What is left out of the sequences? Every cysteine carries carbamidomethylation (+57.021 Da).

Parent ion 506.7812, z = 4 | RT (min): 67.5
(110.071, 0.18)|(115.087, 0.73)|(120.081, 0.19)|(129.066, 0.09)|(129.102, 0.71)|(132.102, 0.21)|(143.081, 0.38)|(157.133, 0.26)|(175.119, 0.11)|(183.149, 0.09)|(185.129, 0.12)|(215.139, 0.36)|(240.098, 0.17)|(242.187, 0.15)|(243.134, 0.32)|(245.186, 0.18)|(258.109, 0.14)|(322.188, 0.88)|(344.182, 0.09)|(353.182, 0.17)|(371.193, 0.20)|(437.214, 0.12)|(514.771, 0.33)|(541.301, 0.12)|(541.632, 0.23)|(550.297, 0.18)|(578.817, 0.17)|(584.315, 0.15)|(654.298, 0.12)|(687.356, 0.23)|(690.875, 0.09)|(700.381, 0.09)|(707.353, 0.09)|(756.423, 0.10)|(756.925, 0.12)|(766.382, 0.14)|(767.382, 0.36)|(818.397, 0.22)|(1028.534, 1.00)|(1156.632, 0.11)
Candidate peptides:
1. AALEQLELKPIMHLDFR 99%
Mods: none | Chemical formula: C92H150N24O25S | Monoisotopic mass: 2023.0925 Da | Error: +1.6 ppm | Share of listed intensity explained: 74% | Bonds covered: 10 of 16 | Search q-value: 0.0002 | Precursor neutral mass: 2023.096 Da | Residues the ladder does not order: L3-Q5, L6-L8, P10-I11
Peak identities:
immonium H	110.071
a2	115.087
immonium F	120.081
b2	143.081
int. AL-CO	157.133
y1	175.119
int. AL	185.129
int. LE-CO	215.139
int. EQ-H2O	240.098
int. LK	242.187
int. LE	243.134
int. EQ	258.109
y2	322.188
y5++	344.182
int. LEQ-H2O	353.182
int. LEQ	371.193
y3	437.214
y8++	514.771
y4	550.297
y9++	578.817
y5	687.356
y11-H2O++	690.875
int. PIMHLD	707.353
y12++	756.423
y12++ isotope	756.925
y6	818.397
y8	1028.534
y9	1156.632

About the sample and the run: The peptides come from proteins digested with trypsin. The instrument in this experiment was Orbitrap Exploris 480; ions were fragmented by HCD.